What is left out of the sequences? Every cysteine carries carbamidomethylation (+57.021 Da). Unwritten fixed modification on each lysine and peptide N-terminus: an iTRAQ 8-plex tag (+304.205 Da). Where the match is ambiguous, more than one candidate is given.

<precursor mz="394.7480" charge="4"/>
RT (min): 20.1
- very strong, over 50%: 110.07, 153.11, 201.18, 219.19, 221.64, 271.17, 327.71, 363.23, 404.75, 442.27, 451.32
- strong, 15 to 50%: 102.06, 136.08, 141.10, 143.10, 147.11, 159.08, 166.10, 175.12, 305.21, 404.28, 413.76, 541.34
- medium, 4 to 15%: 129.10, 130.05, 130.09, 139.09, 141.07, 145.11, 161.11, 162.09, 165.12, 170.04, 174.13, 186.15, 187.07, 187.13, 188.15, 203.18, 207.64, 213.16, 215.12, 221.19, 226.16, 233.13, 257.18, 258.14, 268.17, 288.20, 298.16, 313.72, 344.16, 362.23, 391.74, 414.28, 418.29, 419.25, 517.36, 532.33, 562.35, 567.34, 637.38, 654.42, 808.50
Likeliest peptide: HVLATLGEK
Estimated probability: 99%
Calculated mass: 1574.9606 Da | Error: +1.5 ppm | Explained intensity: 54% | Cleavages seen: 7 of 8 | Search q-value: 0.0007
Fragment annotation: imm E at 102.06, imm H at 110.07, internal GE-CO at 159.08, internal GE at 187.07, internal VL at 213.16, b1++ at 221.64, y1++ at 226.16, b2++ at 271.17, cleaved tag at 305.21, b3++ at 327.71, b4++ at 363.23, b5-H2O++ at 404.75, b5++ at 413.76, a1 at 414.28, b1 at 442.27, y1 at 451.32, b2 at 541.34, y2-H2O at 562.35, y3 at 637.38, b3 at 654.42, b5-H2O at 808.50

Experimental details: Proteins were cut into peptides with trypsin. MS used: Q Exactive.